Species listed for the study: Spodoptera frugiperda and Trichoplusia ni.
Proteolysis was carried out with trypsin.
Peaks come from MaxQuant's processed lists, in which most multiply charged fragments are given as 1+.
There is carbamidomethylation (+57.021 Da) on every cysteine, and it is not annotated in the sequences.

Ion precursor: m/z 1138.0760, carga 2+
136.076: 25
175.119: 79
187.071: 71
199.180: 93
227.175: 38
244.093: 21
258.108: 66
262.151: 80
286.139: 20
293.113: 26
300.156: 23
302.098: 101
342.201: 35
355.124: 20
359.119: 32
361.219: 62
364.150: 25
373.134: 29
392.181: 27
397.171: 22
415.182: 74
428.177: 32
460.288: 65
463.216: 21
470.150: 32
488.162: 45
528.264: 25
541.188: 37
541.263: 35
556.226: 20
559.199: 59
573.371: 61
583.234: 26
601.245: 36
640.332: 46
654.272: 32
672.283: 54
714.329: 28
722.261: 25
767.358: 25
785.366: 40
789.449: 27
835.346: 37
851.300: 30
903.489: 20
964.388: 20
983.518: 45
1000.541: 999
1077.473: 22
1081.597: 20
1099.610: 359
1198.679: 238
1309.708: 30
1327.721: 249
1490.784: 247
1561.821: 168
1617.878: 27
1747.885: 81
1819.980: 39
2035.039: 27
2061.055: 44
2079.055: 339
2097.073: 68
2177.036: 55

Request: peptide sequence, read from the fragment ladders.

Given a precursor m/z of 1138.0760 and a charge of 2+, the neutral mass equals 2274.137 Da.

From a start of water plus a proton (19.018), the y ions read from the C-terminal end:
y1 175.119: +156.101 = R
y2 262.151: +87.032 = S
y3 361.219: +99.068 = V
y4 460.288: +99.069 = V
y5 573.371: +113.083 = L/I
y7 789.449: +216.078 = a gap that could be D + T, or E + S
y8 903.489: +114.040 = N
y9 1000.541: +97.052 = P
y10 1099.610: +99.069 = V
y11 1198.679: +99.069 = V
y12 1327.721: +129.042 = E
y13 1490.784: +163.063 = Y
y14 1561.821: +71.037 = A
y(n) 1747.885: +186.064 = a gap that could be W, or A + D, or E + G
From the last y ion up to MH+: 527.26 = residues not identified by this step

Take a proton (1.007) as the start and read the b series from the N-terminus:
b2 227.175: +226.168 = possibly L/I + L/I
b3 342.201: +115.026 = D
b(n) 528.264: +186.063 = a gap that could be W, or A + D, or E + G
b(n) 714.329: +186.065 = a gap that could be W, or A + D, or E + G
b(n) 785.366: +71.037 = A
b(n) 1077.473: +292.107 = a gap that could be E + Y

Putting the steps together: [226.168]D[186.063][186.065]AYEVVPN[216.078]LVVSR. This is not a full sequence. Leu and Ile weigh the same, so both are written L.

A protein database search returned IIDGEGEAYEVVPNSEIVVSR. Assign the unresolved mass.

226.168 Da is II, whose residues add up to 226.168.
186.063 Da is GE, whose residues add up to 186.064.
186.065 Da is GE, whose residues add up to 186.064.
216.078 Da is SE, whose residues add up to 216.075.
Its calculated mass is 2274.138 Da, and the precursor gives 2274.137.

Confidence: 0.99
Peak identities: 175.119 (y1) | 262.151 (y2) | 361.219 (y3) | 460.288 (y4) | 573.371 (y5) | 789.449 (y7) | 903.489 (y8) | 1000.541 (y9) | 1099.610 (y10) | 1198.679 (y11) | 1327.721 (y12) | 1490.784 (y13) | 1561.821 (y14) | 1747.885 (y16) | 227.175 (b2) | 342.201 (b3) | 528.264 (b5) | 714.329 (b7) | 785.366 (b8) | 1077.473 (b10) | 983.518 (y9-NH3) | 1081.597 (y10-H2O) | 1309.708 (y12-H2O) | 767.358 (b8-H2O) | 199.180 (a2) | 187.071 (int GE) | 244.093 (int GEG) | 258.108 (int GEA) | 286.139 (int IDG) | 293.113 (int YE) | 302.098 (int DGE) | 359.119 (int DGEG) | 364.150 (int EAY) | 373.134 (int GEGE) | 392.181 (int YEV) | 415.182 (int IDGE) | 428.177 (int PNSE) | 463.216 (int AYEV) | 541.263 (int PNSEI) | 640.332 (int PNSEIV) | 136.076 (Imm-Y)